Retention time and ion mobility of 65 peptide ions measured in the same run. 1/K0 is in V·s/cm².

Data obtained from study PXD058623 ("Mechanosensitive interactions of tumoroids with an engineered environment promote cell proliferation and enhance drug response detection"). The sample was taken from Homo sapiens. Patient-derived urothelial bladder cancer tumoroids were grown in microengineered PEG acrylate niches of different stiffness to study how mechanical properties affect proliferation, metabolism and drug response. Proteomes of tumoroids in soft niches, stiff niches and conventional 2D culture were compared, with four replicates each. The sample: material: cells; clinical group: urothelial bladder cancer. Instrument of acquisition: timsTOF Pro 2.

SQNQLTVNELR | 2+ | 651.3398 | 17.1 min | 0.892
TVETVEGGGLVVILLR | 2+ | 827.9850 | 41.0 min | 1.140
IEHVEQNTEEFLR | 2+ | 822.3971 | 18.4 min | 1.020
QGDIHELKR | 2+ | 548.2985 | 4.6 min | 0.824
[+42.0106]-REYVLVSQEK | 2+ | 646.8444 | 31.4 min | 0.920
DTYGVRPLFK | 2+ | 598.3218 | 21.7 min | 0.893
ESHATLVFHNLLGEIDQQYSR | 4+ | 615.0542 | 35.1 min | 0.811
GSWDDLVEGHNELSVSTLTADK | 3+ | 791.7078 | 32.7 min | 0.982
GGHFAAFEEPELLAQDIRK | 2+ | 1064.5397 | 30.4 min | 1.217
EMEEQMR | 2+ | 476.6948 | 5.9 min | 0.774
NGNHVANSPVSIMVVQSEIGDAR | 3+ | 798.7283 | 29.9 min | 1.013
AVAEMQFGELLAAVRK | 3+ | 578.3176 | 36.2 min | 0.828
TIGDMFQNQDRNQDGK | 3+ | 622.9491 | 16.5 min | 0.787
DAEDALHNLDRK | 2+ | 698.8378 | 12.7 min | 0.943
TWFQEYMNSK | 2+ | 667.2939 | 30.0 min | 0.924
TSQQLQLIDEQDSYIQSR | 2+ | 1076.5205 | 26.5 min | 1.151
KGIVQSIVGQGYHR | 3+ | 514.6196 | 17.6 min | 0.808
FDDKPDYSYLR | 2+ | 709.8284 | 18.9 min | 0.976
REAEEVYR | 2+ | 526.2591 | 4.9 min | 0.800
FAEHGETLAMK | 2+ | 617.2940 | 10.5 min | 0.901
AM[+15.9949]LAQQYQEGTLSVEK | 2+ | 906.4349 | 19.0 min | 1.067
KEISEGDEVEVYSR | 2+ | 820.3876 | 11.5 min | 0.976
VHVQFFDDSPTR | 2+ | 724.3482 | 21.6 min | 0.970
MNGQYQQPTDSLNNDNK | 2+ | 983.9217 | 9.8 min | 1.087
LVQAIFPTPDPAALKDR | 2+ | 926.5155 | 30.5 min | 1.140
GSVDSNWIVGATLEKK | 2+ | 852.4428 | 26.9 min | 1.080
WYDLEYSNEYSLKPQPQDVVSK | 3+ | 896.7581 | 29.2 min | 0.963
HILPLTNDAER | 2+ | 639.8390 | 15.8 min | 0.935
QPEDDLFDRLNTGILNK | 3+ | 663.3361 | 33.2 min | 0.850
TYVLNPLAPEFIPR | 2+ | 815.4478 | 38.1 min | 1.071
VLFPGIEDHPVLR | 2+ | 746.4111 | 30.2 min | 1.017
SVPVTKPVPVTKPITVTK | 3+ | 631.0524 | 14.6 min | 0.906
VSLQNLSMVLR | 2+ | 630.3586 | 34.9 min | 0.907
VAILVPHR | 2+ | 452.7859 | 15.1 min | 0.787
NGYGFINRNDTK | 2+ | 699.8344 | 11.0 min | 0.968
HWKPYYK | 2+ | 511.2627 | 7.6 min | 0.830
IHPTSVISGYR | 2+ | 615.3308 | 13.9 min | 0.889
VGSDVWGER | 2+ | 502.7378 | 14.3 min | 0.813
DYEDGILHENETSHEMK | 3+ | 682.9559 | 15.6 min | 0.886
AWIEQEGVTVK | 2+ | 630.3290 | 21.5 min | 0.914
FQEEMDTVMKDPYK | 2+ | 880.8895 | 21.3 min | 1.058
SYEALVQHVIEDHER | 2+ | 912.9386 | 29.0 min | 1.135
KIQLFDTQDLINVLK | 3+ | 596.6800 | 39.3 min | 0.826
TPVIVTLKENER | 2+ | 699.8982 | 16.9 min | 0.979
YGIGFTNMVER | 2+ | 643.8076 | 28.7 min | 0.930
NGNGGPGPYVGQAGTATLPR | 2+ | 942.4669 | 19.8 min | 1.083
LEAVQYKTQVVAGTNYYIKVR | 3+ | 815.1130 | 23.6 min | 1.052
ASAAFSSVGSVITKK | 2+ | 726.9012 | 19.9 min | 1.023
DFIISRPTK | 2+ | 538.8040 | 16.3 min | 0.851
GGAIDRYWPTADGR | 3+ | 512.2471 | 21.4 min | 0.807
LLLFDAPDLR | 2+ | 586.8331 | 37.1 min | 0.893
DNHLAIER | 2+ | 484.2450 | 8.3 min | 0.790
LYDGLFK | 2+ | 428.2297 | 25.8 min | 0.761
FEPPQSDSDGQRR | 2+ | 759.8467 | 6.3 min | 0.968
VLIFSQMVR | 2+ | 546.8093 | 32.7 min | 0.850
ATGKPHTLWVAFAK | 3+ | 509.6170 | 22.0 min | 0.861
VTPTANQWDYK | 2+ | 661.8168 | 16.1 min | 0.899
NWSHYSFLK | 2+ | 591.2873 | 22.5 min | 0.890
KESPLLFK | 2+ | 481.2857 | 16.1 min | 0.799
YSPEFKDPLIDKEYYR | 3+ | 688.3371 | 23.7 min | 0.874
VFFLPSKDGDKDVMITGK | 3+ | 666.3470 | 25.7 min | 0.905
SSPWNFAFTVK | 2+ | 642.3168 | 35.3 min | 0.887
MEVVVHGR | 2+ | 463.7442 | 7.2 min | 0.777
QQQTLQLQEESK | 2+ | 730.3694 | 10.6 min | 0.959
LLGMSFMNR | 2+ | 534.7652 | 31.6 min | 0.834